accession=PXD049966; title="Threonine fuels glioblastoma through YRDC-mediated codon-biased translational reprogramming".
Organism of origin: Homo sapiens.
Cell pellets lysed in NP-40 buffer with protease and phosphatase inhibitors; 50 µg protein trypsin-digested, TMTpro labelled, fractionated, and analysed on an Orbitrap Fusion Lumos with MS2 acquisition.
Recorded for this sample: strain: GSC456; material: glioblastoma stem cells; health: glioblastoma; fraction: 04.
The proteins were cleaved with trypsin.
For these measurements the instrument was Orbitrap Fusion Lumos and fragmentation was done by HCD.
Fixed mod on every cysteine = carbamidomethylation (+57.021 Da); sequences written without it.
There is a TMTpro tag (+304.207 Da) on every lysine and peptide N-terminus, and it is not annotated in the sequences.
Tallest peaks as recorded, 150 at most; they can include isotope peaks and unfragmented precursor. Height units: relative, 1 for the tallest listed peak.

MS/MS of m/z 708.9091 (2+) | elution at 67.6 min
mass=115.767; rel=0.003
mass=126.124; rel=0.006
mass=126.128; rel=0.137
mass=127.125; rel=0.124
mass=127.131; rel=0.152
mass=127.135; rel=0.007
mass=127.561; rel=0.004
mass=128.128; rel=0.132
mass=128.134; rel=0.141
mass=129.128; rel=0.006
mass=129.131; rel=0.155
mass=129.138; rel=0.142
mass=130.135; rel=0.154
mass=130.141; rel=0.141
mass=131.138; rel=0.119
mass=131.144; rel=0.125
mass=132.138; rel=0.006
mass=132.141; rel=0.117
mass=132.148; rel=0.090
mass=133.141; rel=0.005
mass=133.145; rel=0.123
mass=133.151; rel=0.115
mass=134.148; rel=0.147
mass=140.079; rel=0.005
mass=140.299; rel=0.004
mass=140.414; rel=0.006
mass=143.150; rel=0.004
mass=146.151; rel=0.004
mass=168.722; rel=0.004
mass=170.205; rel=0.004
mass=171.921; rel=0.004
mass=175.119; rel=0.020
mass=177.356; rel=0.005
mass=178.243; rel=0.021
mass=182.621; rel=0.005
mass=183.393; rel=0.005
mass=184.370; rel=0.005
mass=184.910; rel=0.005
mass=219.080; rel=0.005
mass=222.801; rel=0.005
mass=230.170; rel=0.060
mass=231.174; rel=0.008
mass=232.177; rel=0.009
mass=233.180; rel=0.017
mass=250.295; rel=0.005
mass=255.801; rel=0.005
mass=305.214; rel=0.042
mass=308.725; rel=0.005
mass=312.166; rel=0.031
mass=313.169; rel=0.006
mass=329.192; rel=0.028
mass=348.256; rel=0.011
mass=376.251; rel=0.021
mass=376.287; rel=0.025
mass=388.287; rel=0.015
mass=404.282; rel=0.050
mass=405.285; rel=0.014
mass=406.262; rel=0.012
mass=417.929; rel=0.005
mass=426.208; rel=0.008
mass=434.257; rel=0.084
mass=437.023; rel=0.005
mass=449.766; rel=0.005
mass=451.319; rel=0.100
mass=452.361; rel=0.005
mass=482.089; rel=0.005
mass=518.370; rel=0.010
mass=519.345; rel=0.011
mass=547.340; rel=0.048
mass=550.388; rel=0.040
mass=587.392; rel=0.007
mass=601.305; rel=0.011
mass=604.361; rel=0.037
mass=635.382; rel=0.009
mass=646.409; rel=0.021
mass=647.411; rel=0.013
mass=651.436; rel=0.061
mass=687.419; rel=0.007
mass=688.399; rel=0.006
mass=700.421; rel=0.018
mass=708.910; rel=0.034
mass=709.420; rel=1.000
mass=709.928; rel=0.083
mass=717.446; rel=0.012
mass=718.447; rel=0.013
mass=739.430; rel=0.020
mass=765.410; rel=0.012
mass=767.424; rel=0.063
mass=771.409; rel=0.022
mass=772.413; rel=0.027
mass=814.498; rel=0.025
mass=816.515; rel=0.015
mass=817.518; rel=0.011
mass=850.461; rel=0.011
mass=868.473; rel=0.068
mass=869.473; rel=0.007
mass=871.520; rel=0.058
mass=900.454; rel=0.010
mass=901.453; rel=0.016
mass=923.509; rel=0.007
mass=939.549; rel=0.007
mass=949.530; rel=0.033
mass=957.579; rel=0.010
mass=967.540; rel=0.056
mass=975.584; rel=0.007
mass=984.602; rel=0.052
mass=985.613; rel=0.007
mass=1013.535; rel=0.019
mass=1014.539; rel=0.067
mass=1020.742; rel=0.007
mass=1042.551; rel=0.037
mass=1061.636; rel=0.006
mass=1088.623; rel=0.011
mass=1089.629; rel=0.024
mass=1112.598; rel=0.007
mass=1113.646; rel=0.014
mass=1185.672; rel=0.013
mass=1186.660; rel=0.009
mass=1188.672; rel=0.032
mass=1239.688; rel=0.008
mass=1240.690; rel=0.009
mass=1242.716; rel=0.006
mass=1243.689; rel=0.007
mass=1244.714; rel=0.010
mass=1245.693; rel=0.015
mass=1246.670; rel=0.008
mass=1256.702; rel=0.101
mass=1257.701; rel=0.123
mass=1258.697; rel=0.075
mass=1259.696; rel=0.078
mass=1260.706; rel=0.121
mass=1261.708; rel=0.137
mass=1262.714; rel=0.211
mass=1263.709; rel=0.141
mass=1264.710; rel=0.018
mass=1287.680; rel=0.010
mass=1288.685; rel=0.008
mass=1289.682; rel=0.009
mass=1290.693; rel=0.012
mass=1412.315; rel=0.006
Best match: VLEAVSANPGR (90%)
Chemical formula: C55[13C]7H106N16[15N]2O19
Precursor mass error: -1.5 ppm
Share of listed intensity explained: 41%
Bonds covered: 8 of 10
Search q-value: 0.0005
Protein match: tRNA (guanine(26)-N(2))-dimethyltransferase (TRMT1, Q9NXH9)
Position in protein: 411-421
Species: Homo sapiens
Residues the ladder does not order: S6-N8
Peak assignments:
175.119: y1
329.192: y3
601.305: y6
771.409: y8
900.454: y9
1013.535: y10
404.282: b1
646.409: b3
717.446: b4
816.515: b5
1088.623: b8
1185.672: b9
312.166: y3-17
426.208: y4-17
376.287: a1
708.910: prec^2+
305.214: cleaved tag
126.124: tag reporter
126.128: tag reporter
127.125: tag reporter
127.131: tag reporter
127.135: tag reporter
128.128: tag reporter
128.134: tag reporter
129.128: tag reporter
129.131: tag reporter
129.138: tag reporter
130.135: tag reporter
130.141: tag reporter
131.138: tag reporter
131.144: tag reporter
132.138: tag reporter
132.141: tag reporter
132.148: tag reporter
133.141: tag reporter
133.145: tag reporter
133.151: tag reporter
134.148: tag reporter
313.169: y3-17 13C
405.285: b1 13C
647.411: b3 13C
817.518: b5 13C